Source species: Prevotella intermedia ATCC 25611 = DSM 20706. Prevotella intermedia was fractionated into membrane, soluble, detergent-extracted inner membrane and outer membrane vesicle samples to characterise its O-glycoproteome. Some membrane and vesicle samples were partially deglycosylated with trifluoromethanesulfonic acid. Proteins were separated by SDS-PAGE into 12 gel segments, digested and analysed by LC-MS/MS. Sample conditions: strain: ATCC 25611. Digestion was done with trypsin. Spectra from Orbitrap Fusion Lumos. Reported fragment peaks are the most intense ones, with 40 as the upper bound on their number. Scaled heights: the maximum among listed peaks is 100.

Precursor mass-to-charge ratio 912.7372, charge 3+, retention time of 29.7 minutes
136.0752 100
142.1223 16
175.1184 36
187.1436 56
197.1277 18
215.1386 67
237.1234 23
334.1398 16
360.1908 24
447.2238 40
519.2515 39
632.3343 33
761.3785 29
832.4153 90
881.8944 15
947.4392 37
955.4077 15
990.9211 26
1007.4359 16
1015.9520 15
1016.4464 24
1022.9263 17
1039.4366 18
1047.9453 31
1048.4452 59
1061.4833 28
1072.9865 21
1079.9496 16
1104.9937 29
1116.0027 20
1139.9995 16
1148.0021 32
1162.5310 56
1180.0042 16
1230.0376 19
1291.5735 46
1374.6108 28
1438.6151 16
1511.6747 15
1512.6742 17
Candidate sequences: {"LTYSINAM(ox)HNHM(ox)ETNDAEITNER": "almost certain, 99%"}
Mods: oxidation on M8 and oxidation on M12 | Calculated monoisotopic mass: 2735.1915 Da | Mass error: -0.6 ppm | Explained intensity: 79% | Cleavages seen: 14 of 22 | Residues the ladder does not order: L1-T2, S4-I5, A7-H11, T20-E22
Marked peaks:
136.0752 100 imm(Y)
142.1223 16 unknown
175.1184 36 y(1)
187.1436 56 a(2)
197.1277 18 b(2)-H2O
215.1386 67 b(2)
237.1234 23 unknown
334.1398 16 unknown
360.1908 24 b(3)-H2O
447.2238 40 b(4)-H2O
519.2515 39 y(4)
632.3343 33 y(5)
761.3785 29 y(6)
832.4153 90 y(7)
881.8944 15 unknown
947.4392 37 y(8)
955.4077 15 unknown
990.9211 26 y(17)-CH4SO²⁺
1007.4359 16 unknown
1015.9520 15 unknown
1016.4464 24 unknown
1022.9263 17 y(17)²⁺
1039.4366 18 unknown
1047.9453 31 y(18)-CH4SO²⁺
1048.4452 59 y(18)-CH4SO²⁺ 13C
1061.4833 28 y(9)
1072.9865 21 unknown
1079.9496 16 y(18)²⁺
1104.9937 29 unknown
1116.0027 20 unknown
1139.9995 16 unknown
1148.0021 32 y(20)-CH4SO²⁺
1162.5310 56 y(10)
1180.0042 16 y(20)²⁺
1230.0376 19 unknown
1291.5735 46 y(11)
1374.6108 28 y(12)-CH4SO
1438.6151 16 y(12)
1511.6747 15 y(13)-CH4SO
1512.6742 17 y(13)-CH4SO 13C